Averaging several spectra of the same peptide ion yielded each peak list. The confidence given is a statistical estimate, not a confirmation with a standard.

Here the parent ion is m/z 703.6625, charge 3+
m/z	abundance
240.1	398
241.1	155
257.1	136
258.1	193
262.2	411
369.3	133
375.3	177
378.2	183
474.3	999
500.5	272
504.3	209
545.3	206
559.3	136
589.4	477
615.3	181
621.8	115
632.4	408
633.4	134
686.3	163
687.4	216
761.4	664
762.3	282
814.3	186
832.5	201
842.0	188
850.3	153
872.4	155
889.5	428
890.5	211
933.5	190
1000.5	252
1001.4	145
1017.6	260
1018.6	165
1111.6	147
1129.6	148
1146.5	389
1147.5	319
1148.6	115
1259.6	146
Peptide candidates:
- EQGFDTTAIEQQEQEISR: 0.99
Mods: none
Molecular formula: C87H137N25O36
Calculated mass: 2107.9658 Da
Share of listed intensity explained: 57%
Protein: Sensor protein TorS (torS, P39453)
Stretches of unproven order: E1-Q2, G3-A8, S17-R18
Marked peaks: b2-H2O (240.1) | b2 (258.1) | y2 (262.2) | y3 (375.3) | y4 (504.3) | b5-H2O (559.3) | y5-NH3 (615.3) | y5 (632.4) | y5 M+1 (633.4) | y6 (761.4) | b8 (850.3) | y7-NH3 (872.4) | y7 (889.5) | y7 M+1 (890.5) | y8-NH3 (1000.5) | y8-NH3 M+1 (1001.4) | y8 (1017.6) | y8 M+1 (1018.6) | y9-NH3 (1129.6) | y9 (1146.5) | y9 M+1 (1147.5) | y10 (1259.6)

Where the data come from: Biological source: Escherichia coli. Fragmentation method: HCD. Low-resolution MS/MS; allow 0.5 m/z on fragment masses.